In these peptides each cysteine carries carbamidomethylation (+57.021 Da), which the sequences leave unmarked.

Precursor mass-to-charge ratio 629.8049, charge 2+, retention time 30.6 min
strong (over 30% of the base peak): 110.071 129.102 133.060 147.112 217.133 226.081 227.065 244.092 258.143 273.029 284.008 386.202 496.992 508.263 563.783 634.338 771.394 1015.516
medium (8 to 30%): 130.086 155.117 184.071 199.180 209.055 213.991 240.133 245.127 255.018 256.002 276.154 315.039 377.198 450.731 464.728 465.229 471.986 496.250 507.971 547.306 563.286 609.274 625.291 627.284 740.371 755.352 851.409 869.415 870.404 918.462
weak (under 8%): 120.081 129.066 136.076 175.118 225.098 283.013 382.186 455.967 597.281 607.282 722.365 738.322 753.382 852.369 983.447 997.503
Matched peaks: Imm-H 110.071, Imm-F 120.081, y1-H2O+ 129.102, y1-NH3+ 130.086, y1+ 147.112, internal-PF-CO 217.133, internal-HS 225.098, b2-H2O+ 226.081, b2-NH3+ 227.065, b2+ 244.092, internal-PF 245.127, y2-H2O+ 258.143, y2+ 276.154, y7-H2O++ 377.198, internal-PFH 382.186, y7++ 386.202, y8-H2O++ 450.731, y9++ 508.263, y5+ 547.306, y10-H2O++ 563.286, y10-NH3++ 563.783, internal-PFHSSA 627.284, y6+ 634.338, y7-H2O+ 753.382, y7+ 771.394, b8-H2O+ 852.369, y8+ 918.462, b9+ 983.447, y9-H2O+ 997.503, y9+ 1015.516
Best candidate: DQPFHSSALEK
ID confidence: 0.99
Alternatives: none in contention
Formula: C55H83N15O19
Monoisotopic mass: 1257.5990 Da
Share of listed intensity explained: 62%
Backbone bonds with an ion: 7 of 10
Source protein: CST complex subunit STN1 (STN1, Q9H668)
Observed mass: 1257.595 Da
Residues whose order the peaks leave open: D1-Q2, S7-L9

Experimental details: Material from Homo sapiens was analysed. Fragmentation mode: HCD.